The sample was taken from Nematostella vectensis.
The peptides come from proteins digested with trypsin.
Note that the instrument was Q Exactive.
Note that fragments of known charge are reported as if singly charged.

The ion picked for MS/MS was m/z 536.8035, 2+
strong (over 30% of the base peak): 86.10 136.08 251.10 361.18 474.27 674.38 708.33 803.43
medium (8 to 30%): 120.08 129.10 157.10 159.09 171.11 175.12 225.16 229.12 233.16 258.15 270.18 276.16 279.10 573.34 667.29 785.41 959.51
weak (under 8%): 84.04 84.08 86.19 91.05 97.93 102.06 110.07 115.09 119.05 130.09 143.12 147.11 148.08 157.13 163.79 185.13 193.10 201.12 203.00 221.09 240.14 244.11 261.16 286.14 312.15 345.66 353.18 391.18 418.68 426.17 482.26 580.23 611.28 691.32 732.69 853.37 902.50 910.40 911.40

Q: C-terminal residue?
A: Arginine [R].

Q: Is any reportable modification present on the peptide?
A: None to report.

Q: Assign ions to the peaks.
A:
- imm E-H2O, 84.04
- imm L/I, 86.10
- imm E, 102.06
- internal-GV-CO, 129.10
- a2, 143.12
- internal-GV, 157.10
- b2, 171.11
- y1, 175.12
- internal-TV, 201.12
- internal-VE, 229.12
- b3, 270.18
- internal-GVE, 286.14
- y3, 361.18
- y4, 474.27
- b5-H2O, 482.26
- y5, 573.34
- y6, 674.38
- y7-H2O, 785.41
- y7, 803.43
- y8, 902.50
- y9, 959.51

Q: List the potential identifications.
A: LGVETVLGER
Certainty: high

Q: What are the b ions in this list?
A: b2 and b3.

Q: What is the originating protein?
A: Ferroptosis suppressor protein 1 (NEMVEDRAFT_v1g164994, A7S0N6), residues 150 to 159.